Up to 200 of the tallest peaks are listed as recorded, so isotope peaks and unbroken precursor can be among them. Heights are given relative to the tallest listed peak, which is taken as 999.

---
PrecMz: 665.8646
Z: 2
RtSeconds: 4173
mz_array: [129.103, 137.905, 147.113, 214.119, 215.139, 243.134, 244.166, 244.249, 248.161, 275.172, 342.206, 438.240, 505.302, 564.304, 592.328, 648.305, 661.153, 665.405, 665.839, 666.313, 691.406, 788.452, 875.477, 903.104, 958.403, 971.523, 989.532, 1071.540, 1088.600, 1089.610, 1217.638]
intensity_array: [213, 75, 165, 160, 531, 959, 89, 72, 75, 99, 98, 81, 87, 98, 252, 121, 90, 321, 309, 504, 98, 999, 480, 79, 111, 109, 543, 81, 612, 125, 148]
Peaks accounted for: 147.113 -> y1, 248.161 -> y2, 505.302 -> y5, 592.328 -> y6, 691.406 -> y7, 788.452 -> y8, 875.477 -> y9, 438.240 -> y9^2, 989.532 -> y10, 1088.600 -> y11, 1217.638 -> y12, 243.134 -> b2, 342.206 -> b3, 129.103 -> y1-H2O, 971.523 -> y10-H2O, 215.139 -> a2, 214.119 -> int. VN, 1089.610 -> y11+i
Leading candidate: IEVNSPVSGTVTK (confidence 99%)
Formula: C57H99N15O21 | Theoretical neutral mass: 1329.7140 Da | Precursor error: +0.5 ppm | Intensity explained: 74% | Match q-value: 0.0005 | Observed mass: 1329.715 Da

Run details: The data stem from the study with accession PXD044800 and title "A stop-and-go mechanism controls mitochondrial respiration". The sample is from Saccharomyces cerevisiae. Conditions of this sample: material: mitochondria. Enzyme: trypsin. Instrument for these spectra: Orbitrap Exploris 480.